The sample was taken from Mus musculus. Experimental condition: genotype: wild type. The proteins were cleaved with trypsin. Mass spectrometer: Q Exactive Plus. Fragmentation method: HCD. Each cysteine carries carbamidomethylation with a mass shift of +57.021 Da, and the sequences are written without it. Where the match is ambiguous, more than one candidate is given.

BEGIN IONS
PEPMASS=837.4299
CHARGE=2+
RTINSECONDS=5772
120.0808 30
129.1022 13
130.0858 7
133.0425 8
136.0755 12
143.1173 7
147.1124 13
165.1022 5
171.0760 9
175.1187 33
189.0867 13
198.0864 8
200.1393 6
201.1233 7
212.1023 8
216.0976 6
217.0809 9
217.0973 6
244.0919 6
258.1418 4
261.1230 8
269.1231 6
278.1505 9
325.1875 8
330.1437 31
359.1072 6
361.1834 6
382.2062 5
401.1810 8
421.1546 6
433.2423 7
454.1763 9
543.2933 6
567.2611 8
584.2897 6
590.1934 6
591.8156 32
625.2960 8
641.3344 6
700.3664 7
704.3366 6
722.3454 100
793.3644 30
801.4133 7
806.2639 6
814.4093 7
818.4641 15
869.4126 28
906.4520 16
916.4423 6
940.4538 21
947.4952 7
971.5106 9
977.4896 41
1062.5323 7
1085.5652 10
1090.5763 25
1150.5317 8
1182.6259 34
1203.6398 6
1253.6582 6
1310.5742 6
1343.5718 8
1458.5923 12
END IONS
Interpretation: MAGPNLIAIGSSESAQK
Estimated confidence: good
PTMs: none | Molecular formula: C70H120N20O25S | Monoisotopic mass: 1672.8454 Da | Explained intensity: 25% | From protein: N(G),N(G)-dimethylarginine dimethylaminohydrolase 1 (Ddah1, Q9CWS0) | Position in protein: 180-196 | Observed mass: 1672.845 Da
Identified fragments: 977.4896 -> y10 | 793.3644 -> y8 | 1090.5763 -> y11 | 906.4520 -> y9 | 129.1022 -> y1-H2O | 147.1124 -> y1 | 454.1763 -> b5-NH3 | 567.2611 -> b6-NH3 | 325.1875 -> PNL internal | 433.2423 -> y4 | 130.0858 -> y1-NH3 | 269.1231 -> GPN internal | 1203.6398 -> y12 | 584.2897 -> b6 | 382.2062 -> GPNL internal | 258.1418 -> y2-NH3